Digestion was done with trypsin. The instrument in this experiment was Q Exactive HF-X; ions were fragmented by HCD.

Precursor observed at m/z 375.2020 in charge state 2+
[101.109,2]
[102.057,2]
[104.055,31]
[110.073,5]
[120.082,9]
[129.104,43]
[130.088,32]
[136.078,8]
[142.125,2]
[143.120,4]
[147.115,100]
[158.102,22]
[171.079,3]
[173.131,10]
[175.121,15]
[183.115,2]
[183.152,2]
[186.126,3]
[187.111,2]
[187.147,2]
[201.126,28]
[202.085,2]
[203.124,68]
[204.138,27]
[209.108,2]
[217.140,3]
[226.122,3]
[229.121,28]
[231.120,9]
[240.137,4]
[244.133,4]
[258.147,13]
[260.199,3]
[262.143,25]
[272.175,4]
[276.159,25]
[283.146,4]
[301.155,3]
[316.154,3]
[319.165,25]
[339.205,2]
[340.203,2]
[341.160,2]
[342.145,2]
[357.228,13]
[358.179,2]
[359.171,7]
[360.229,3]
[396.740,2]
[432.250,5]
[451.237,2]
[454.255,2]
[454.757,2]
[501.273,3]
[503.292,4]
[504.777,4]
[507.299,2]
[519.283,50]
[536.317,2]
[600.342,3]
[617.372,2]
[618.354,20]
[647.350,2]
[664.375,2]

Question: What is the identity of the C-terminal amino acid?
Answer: K, that is, lysine.

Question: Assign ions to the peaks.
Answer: 101.11 immonium K, 104.06 immonium M, 129.10 y_1-H2O, 130.09 y_1-NH3, 147.12 y_1, 173.13 SI-CO internal, 183.12 SI-H2O internal, 186.13 y_2-H2O, 187.11 y_2-NH3, 201.13 SI internal, 203.12 a_2, 204.14 y_2, 229.12 ID internal, 231.12 b_2, 301.16 y_3-H2O, 316.15 SID internal, 319.17 y_3, 432.25 y_4, 501.27 y_5-H2O, 519.28 y_5, 600.34 y_6-H2O, 618.35 y_6

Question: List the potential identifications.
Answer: MVSIDGK (prob. 99%)

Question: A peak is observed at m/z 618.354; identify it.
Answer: The identity of the m/z 618.354 peak is y_6: the last 6 residues (VSIDGK), charge 1+.

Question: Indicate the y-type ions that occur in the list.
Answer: y1, y2, y3, y4, y5 and y6.

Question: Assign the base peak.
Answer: Assignment for m/z 147.115: y_1, i.e. the last residue (K), charge 1+.

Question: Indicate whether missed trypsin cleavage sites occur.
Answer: It has none.